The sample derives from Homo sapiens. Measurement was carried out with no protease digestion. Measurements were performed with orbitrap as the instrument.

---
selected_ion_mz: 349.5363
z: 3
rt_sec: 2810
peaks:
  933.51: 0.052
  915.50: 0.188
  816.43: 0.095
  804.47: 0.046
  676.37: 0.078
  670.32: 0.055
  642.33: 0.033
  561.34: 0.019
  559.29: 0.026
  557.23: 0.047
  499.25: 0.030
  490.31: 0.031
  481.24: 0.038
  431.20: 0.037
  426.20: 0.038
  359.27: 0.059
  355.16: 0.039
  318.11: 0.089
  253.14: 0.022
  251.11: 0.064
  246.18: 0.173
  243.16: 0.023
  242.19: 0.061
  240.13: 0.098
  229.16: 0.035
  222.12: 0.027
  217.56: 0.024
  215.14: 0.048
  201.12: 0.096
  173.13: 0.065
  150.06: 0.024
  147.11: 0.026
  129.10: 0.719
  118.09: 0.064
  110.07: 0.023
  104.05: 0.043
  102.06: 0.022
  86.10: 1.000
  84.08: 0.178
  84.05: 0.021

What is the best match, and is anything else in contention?
IEKDAMIKV (prob. 99%)

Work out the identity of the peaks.
86.10 (immonium L/I) | 915.50 (y8-H2O+) | 84.08 (immonium K-NH3) | 246.18 (y2+) | 318.11 (int. DAM) | 676.37 (y6+) | 118.09 (y1+) | 242.19 (int. IK) | 359.27 (y3+) | 670.32 (b6-H2O+) | 933.51 (y8+) | 215.14 (a2+) | 804.47 (y7+) | 104.05 (immonium M) | 431.20 (int. DAMI) | 229.16 (y2-NH3+) | 490.31 (y4+) | 102.06 (immonium E) | 84.05 (immonium E-H2O) | 561.34 (y5+)

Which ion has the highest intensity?
m/z 86.10, ion immonium L/I, the immonium ion of leucine or isoleucine.

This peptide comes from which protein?
Angiomotin-like protein 1 (AMOTL1, Q8IY63), residues 763 to 771 (other genes whose proteins hold it: 1).